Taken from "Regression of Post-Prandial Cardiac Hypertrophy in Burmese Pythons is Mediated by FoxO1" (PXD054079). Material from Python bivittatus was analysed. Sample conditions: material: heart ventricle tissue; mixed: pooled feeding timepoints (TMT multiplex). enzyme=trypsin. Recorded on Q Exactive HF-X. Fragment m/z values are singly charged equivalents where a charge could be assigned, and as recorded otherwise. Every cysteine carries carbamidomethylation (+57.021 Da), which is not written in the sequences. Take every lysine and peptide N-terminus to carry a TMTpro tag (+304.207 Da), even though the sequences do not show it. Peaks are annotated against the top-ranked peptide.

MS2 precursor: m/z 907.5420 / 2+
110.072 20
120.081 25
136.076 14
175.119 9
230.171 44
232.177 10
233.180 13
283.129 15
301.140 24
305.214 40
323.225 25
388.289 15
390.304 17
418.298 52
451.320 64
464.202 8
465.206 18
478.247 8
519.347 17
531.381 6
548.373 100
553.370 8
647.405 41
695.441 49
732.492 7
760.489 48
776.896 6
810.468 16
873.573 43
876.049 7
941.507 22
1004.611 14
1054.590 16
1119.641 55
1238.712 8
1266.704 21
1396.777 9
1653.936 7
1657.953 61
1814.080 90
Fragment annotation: 451.320 y1, 548.373 y2, 695.441 y3, 810.468 y4, 941.507 y5, 1054.590 y6, 1396.777 y9, 418.298 b1, 519.347 b2, 647.405 b3, 760.489 b4, 873.573 b5, 1004.611 b6, 1119.641 b7, 1266.704 b8, 390.304 a1, 732.492 a4, 1238.712 a8, 1814.080 prec, 120.081 immonium F, 305.214 intact tag
Sequences that fit: {"LTQIIMDFPK": "confident"}
PTMs: only the fixed ones | Elemental formula: C72[13C]14H142N14[15N]4O21S | Error: +1.4 ppm | Matched intensity: 70% | Bonds covered: 9 of 9 | Neutral mass: 1813.069 Da | Order taken from the database: none